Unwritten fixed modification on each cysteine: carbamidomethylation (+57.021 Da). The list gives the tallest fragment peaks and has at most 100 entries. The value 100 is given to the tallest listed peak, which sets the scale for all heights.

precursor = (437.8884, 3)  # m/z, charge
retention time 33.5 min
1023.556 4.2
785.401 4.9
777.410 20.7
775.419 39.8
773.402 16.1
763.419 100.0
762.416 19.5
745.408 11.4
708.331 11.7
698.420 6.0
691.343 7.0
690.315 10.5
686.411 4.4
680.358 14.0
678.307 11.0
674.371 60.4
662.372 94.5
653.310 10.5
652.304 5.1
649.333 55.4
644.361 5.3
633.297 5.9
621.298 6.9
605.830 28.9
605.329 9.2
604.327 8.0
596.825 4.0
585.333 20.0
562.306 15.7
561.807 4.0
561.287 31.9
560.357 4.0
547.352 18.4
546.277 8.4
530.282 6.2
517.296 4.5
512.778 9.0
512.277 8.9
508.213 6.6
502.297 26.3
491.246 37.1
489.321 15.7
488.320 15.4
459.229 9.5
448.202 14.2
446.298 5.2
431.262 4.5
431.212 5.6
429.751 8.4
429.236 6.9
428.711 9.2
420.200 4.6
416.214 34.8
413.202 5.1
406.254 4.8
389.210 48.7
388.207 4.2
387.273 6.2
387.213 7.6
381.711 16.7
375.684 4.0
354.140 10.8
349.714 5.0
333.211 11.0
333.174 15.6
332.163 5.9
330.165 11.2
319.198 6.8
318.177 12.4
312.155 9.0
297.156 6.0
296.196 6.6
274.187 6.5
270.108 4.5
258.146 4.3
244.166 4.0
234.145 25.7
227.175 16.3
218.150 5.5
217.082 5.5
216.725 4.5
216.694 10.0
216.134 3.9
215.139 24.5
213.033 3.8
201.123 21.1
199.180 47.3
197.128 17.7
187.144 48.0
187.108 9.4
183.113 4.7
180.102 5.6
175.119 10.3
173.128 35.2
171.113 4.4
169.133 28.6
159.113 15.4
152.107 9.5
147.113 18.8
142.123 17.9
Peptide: SEHPGLSIGDTAK 90%
Modified residues: none | Molecular formula: C55H90N16O21 | Error: -2.5 ppm | Share of listed intensity explained: 12%
Fragment matches:
y1	147.113
y2-NH3	201.123
b2	217.082
y2	218.150
y3	319.198
b3	354.140
y4-H2O	416.214
y5	491.246
b5	508.213
y6	604.327
b6	621.298
b7-H2O	690.315
b7	708.331

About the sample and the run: The sample was taken from Bos taurus. For digestion, trypsin was used. MS instrument: Q Exactive | fragmentation: HCD.